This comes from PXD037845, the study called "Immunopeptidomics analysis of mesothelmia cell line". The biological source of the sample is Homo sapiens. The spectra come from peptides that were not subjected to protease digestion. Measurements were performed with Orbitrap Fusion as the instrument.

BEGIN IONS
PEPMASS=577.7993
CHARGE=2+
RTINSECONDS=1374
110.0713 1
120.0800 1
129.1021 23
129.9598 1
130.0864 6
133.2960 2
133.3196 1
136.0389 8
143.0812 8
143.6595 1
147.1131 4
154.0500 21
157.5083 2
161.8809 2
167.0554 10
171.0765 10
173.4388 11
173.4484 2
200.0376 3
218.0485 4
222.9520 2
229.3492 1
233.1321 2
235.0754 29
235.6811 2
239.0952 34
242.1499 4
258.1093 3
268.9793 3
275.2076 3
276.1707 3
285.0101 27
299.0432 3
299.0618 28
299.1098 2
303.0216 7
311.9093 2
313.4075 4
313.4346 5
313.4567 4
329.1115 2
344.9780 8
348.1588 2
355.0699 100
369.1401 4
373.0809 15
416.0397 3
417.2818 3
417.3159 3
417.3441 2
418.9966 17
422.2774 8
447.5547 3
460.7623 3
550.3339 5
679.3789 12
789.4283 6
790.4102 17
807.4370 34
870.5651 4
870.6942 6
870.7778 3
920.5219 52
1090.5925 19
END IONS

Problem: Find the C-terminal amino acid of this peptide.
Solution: K = lysine.

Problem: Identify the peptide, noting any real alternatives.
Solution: SM[Oxidation]IQEQFKK [99%]

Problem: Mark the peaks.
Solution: 120.0800 imm(F) | 129.1021 y1-H2O | 130.0864 y1-NH3 | 147.1131 y1 | 171.0765 b2-CH4SO | 235.0754 b2 | 275.2076 y2 | 348.1588 b3 | 422.2774 y3 | 460.7623 y7++ | 550.3339 y4 | 679.3789 y5 | 789.4283 y6-H2O | 790.4102 y6-NH3 | 807.4370 y6 | 920.5219 y7

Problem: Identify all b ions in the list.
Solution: b2 and b3.

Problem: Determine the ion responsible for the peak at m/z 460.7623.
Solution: The ion at m/z 460.7623 is y7++, corresponding to the last 7 residues (IQEQFKK), charge 2+.